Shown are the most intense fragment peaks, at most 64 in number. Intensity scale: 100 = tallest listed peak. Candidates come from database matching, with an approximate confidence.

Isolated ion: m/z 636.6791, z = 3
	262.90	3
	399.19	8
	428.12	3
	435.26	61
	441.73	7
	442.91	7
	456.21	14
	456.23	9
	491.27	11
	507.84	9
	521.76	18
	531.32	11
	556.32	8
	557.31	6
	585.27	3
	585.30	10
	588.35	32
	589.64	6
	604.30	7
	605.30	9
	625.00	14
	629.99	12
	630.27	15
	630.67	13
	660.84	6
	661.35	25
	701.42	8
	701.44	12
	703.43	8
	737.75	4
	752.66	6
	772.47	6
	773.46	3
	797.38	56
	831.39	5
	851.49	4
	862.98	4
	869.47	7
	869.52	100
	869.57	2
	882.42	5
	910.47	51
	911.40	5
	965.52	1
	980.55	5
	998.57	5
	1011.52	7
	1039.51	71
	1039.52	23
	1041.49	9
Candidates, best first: {"RLGEEPDLEPALNSVLR": "90%"}
Modifications: none
Calculated monoisotopic mass: 1907.0112 Da
Error: +2.2 ppm
Matched intensity: 64%
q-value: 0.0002
Stretches of unproven order: R1-E5, P6-D7, N13-R17
Annotation: y8 (869.52), b9 (1039.51), y8^2+ (435.26), b7 (797.38), b8 (910.47), y5 (588.35), prec-H2O^3+ (630.67), y9-NH3^2+ (491.27), b5 (585.30), b7^2+ (399.19), y6 (701.42), y10^2+ (556.32), b11^2+ (604.30), a9 (1011.52), b12^2+ (660.84), y7 (772.47), y9-H2O (980.55), y9 (998.57), y8-H2O (851.49)

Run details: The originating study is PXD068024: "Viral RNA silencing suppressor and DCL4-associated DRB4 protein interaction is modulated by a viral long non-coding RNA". Organism(s): Nicotiana benthamiana. Sample details: material: leaf; treatment: TurboID-EYFP-p14 (bait); extract: streptavidin enrichment of biotinylated proteins; dose: 200 µM biotin; time: 40 h post-infiltration plus 6 h biotin; method: timsTOF Pro 2, DDA. Digestion enzyme: trypsin.